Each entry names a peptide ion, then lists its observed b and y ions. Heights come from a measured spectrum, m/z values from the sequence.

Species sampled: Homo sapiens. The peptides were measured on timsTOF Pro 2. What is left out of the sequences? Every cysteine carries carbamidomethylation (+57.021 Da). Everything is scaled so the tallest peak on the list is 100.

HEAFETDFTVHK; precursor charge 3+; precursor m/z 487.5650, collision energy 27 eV
  {284.172, 100} = y2+
  {316.182, 30} = y5++
  {338.146, 60} = b3+
  {383.240, 47} = y3+
  {484.288, 80} = y4+
  {485.214, 32} = b4+
  {614.257, 66} = b5+
  {631.356, 70} = y5+
  {746.383, 45} = y6+
  {830.332, 75} = b7+
  {847.431, 52} = y7+
  {977.400, 37} = b8+
  {1177.516, 25} = b10+

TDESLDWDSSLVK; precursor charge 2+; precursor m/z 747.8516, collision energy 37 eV
  {217.082, 87} = b2+
  {433.157, 76} = b4+
  {446.297, 82} = y4+
  {533.329, 100} = y5+
  {648.356, 57} = y6+
  {661.268, 64} = b6+
  {834.436, 83} = y7+
  {949.463, 52} = y8+
  {1062.547, 73} = y9+
  {1149.579, 73} = y10+

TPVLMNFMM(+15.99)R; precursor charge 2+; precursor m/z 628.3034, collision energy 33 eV
  {298.176, 82} = b3+
  {322.154, 100} = y2+
  {411.260, 49} = b4+
  {453.195, 91} = y3+
  {542.301, 63} = b5+
  {600.263, 69} = y4+
  {714.306, 48} = y5+
  {803.412, 48} = b7+
  {845.347, 76} = y6+
  {958.431, 62} = y7+
  {1057.499, 74} = y8+

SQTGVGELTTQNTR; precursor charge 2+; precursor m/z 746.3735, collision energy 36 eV
  {317.146, 37} = b3+
  {374.167, 100} = b4+
  {390.210, 42} = y3+
  {473.235, 45} = b5+
  {518.268, 40} = y4+
  {530.257, 25} = b6+
  {619.316, 63} = y5+
  {659.299, 46} = b7+
  {720.363, 38} = y6+
  {772.384, 57} = b8+
  {833.448, 32} = y7+
  {873.431, 18} = b9+
  {962.490, 35} = y8+
  {1019.512, 50} = y9+
  {1102.537, 31} = b11+
  {1118.580, 34} = y10+
  {1175.601, 45} = y11+
  {1276.649, 40} = y12+

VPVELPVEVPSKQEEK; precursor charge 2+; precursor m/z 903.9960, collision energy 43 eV
  {425.239, 88} = b4+
  {533.257, 28} = y4+
  {538.324, 93} = b5+
  {635.376, 66} = b6+
  {734.445, 57} = b7+
  {845.436, 92} = y7+
  {863.487, 69} = b8+
  {944.505, 48} = y8+
  {962.556, 100} = b9+
  {1059.609, 74} = b10+
  {1073.547, 100} = y9+
  {1269.668, 65} = y11+
  {1382.753, 72} = y12+
  {1610.864, 32} = y14+

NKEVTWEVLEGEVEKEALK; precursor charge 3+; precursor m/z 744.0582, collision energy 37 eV
  {243.145, 37} = b2+
  {260.197, 30} = y2+
  {372.188, 53} = b3+
  {408.745, 34} = y7++
  {444.217, 77} = b7++
  {460.277, 41} = y4+
  {471.256, 63} = b4+
  {493.751, 31} = b8++
  {501.777, 51} = y9++
  {566.298, 54} = y10++
  {572.304, 42} = b5+
  {588.372, 17} = y5+
  {622.840, 46} = y11++
  {717.414, 56} = y6+
  {758.383, 45} = b6+
  {816.483, 45} = y7+
  {829.935, 100} = y14++
  {880.459, 34} = y15++
  {887.426, 31} = b7+
  {929.993, 60} = y16++
  {945.525, 35} = y8+
  {985.989, 60} = b17++
  {986.494, 41} = b8+
  {994.515, 70} = y17++
  {1002.547, 38} = y9+
  {1099.578, 45} = b9+
  {1131.589, 31} = y10+
  {1244.673, 23} = y11+

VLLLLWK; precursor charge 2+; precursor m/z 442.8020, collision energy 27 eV
  {333.192, 100} = y2+
  {439.328, 52} = b4+
  {559.360, 54} = y4+
  {672.444, 42} = y5+
  {785.528, 36} = y6+

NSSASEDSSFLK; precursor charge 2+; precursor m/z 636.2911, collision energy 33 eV
  {581.329, 100} = y5+
  {825.399, 47} = y7+
  {912.431, 41} = y8+
  {983.468, 36} = y9+
  {1070.500, 85} = y10+
  {1157.532, 75} = y11+

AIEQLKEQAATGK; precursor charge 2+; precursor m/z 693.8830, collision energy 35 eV
  {305.182, 100} = y3+
  {442.230, 52} = b4+
  {575.315, 21} = y6+
  {704.357, 58} = y7+
  {832.452, 23} = y8+
  {940.510, 76} = b8+
  {945.536, 94} = y9+
  {1073.595, 50} = y10+
  {1082.584, 49} = b10+
  {1183.632, 23} = b11+

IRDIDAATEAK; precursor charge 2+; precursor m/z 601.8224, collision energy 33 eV
  {448.240, 80} = y4+
  {613.330, 73} = b5+
  {684.367, 79} = b6+
  {755.405, 100} = b7+
  {856.452, 83} = b8+
  {1056.532, 54} = b10+

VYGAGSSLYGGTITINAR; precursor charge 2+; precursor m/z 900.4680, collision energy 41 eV
  {320.160, 24} = b3+
  {360.199, 81} = y3+
  {448.219, 60} = b5+
  {473.283, 54} = y4+
  {574.331, 54} = y5+
  {687.415, 47} = y6+
  {735.367, 24} = b8+
  {845.484, 32} = y8+
  {898.430, 70} = b9+
  {902.505, 100} = y9+
  {955.452, 18} = b10+
  {1065.569, 60} = y10+
  {1178.653, 35} = y11+
  {1265.685, 59} = y12+
  {1440.737, 24} = b15+

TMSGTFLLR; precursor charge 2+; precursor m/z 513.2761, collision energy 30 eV
  {401.287, 25} = y3+
  {548.355, 56} = y4+
  {649.403, 55} = y5+
  {706.425, 56} = y6+
  {793.457, 100} = y7+
  {924.497, 83} = y8+

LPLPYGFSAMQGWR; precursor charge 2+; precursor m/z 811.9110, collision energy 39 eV
  {211.144, 13} = b2+
  {324.228, 66} = b3+
  {418.220, 35} = y3+
  {421.281, 74} = b4+
  {546.278, 39} = y4+
  {584.344, 55} = b5+
  {641.366, 34} = b6+
  {677.319, 100} = y5+
  {748.356, 36} = y6+
  {788.434, 29} = b7+
  {835.388, 43} = y7+
  {946.503, 22} = b9+
  {982.456, 29} = y8+
  {1039.478, 87} = y9+
  {1077.544, 18} = b10+
  {1202.541, 39} = y10+
  {1262.624, 32} = b12+
  {1299.594, 19} = y11+
  {1412.678, 25} = y12+
  {1448.703, 28} = b13+

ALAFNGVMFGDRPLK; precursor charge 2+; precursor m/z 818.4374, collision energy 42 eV
  {256.166, 44} = b3+
  {517.277, 57} = b5+
  {673.367, 49} = b7+
  {685.399, 66} = y6+
  {804.407, 35} = b8+
  {832.468, 100} = y7+
  {951.476, 43} = b9+
  {963.508, 73} = y8+
  {1062.576, 82} = y9+
  {1119.598, 45} = y10+
  {1233.641, 46} = y11+
  {1279.625, 14} = b12+
  {1380.709, 70} = y12+
  {1451.746, 70} = y13+